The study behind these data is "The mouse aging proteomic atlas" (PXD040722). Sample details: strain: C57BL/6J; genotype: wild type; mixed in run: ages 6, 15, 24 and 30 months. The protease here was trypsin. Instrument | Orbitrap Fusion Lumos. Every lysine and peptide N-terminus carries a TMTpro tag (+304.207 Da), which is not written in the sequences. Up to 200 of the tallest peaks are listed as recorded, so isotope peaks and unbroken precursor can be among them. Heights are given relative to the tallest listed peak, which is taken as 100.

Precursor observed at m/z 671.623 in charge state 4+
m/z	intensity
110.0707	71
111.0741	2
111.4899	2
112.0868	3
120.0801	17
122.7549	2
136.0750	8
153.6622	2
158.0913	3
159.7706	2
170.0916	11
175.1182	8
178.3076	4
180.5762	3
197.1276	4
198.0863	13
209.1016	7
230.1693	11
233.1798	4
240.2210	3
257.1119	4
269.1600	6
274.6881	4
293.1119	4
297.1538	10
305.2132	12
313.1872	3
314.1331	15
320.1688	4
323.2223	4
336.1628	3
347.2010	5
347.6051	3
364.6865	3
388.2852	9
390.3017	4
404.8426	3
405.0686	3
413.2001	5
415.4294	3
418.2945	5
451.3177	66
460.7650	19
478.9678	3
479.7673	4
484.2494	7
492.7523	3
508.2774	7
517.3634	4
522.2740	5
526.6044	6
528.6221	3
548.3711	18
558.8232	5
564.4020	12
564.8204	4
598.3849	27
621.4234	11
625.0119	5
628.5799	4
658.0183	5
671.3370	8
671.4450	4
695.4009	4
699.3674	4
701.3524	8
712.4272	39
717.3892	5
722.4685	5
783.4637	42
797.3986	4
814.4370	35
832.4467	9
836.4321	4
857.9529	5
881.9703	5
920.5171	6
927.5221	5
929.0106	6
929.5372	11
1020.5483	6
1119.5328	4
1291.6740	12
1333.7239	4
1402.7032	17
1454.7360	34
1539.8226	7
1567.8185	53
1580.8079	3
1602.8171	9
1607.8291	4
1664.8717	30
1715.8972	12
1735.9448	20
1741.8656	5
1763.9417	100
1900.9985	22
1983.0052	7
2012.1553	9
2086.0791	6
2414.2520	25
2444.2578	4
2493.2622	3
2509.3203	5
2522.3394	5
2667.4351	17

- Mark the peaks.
  110.0707 H immonium | 111.0741 H immonium M+1 | 112.0868 R-NH3 immonium | 120.0801 F immonium | 136.0750 Y immonium | 197.1276 internal-PV | 209.1016 internal-HA | 305.2132 cleaved tag | 390.3017 a1+ | 418.2945 b1+ | 451.3177 y1+ | 460.7650 y5++ | 548.3711 a3+ | 558.8232 y7++ | 598.3849 y2+ | 658.0183 b15+++ | 695.4009 y3-NH3+ | 712.4272 y3+ | 783.4637 y4+ | 920.5171 y5+ | 1020.5483 b7+ | 1291.6740 b9+ | 1454.7360 b10+ | 1539.8226 a11+ | 1567.8185 b11+ | 1664.8717 b12+ | 1735.9448 a13+ | 1763.9417 b13+ | 1900.9985 b14+ | 2086.0791 b16+

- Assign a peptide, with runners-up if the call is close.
  1. LASESLDRDYLPVHANFK: 99%